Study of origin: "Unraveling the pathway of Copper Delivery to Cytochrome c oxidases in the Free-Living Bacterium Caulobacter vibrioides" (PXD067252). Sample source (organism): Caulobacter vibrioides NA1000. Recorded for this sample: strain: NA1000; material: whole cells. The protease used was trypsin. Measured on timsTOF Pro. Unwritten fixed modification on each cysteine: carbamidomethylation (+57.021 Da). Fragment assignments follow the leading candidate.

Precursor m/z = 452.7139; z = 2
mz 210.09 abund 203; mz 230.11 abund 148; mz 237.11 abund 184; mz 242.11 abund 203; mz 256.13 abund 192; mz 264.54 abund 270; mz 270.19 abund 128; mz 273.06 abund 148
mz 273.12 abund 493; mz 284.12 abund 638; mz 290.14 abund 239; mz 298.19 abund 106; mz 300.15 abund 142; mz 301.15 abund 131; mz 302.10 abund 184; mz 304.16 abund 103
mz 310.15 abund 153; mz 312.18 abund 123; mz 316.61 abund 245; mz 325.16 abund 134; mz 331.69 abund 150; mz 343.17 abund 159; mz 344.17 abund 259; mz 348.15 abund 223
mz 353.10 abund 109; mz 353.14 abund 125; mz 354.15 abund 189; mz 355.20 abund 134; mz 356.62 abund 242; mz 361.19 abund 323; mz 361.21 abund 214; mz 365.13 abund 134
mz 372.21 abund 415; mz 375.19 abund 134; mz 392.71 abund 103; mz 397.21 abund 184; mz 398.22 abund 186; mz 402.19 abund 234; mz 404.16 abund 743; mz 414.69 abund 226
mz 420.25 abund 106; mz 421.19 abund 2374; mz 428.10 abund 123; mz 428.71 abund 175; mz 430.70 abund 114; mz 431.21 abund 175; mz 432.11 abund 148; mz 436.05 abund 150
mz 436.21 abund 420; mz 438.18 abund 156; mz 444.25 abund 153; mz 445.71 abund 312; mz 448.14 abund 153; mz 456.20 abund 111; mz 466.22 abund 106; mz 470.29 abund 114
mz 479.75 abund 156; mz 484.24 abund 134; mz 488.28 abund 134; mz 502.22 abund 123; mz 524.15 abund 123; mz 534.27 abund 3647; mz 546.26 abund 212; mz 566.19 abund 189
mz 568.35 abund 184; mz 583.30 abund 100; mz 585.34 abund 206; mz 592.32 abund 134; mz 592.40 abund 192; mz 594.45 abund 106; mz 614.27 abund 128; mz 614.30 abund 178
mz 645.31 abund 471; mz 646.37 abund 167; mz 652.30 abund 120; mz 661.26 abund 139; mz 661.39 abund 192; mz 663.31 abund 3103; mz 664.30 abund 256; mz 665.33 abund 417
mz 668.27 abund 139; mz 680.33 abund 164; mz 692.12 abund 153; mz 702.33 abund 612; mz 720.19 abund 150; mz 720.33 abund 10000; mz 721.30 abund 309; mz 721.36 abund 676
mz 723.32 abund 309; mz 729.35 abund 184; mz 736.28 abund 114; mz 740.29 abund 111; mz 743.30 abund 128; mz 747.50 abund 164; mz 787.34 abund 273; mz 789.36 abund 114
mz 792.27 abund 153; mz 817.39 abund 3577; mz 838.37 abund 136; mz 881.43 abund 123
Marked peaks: 421.19 = y3 +MDR; 534.27 = y4 +I; 663.31 = y5 +E; 720.33 = y6 +G; 817.39 = y7 +P; 242.11 = b3 +SPG; 484.24 = b5 +EI; 273.12 = y2-NH3; 404.16 = y3-NH3; 645.31 = y5-H2O; 353.14 = b4-H2O; 284.12 = int PGE; 300.15 = int GEI; 397.21 = int PGEI
Possible peptides:
#1 SPGEIMDR (99%)
Calculated monoisotopic mass: 903.4120 Da | Mass error: +1.4 ppm | Share of listed intensity explained: 62% | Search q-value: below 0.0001 | Species: Caulobacter vibrioides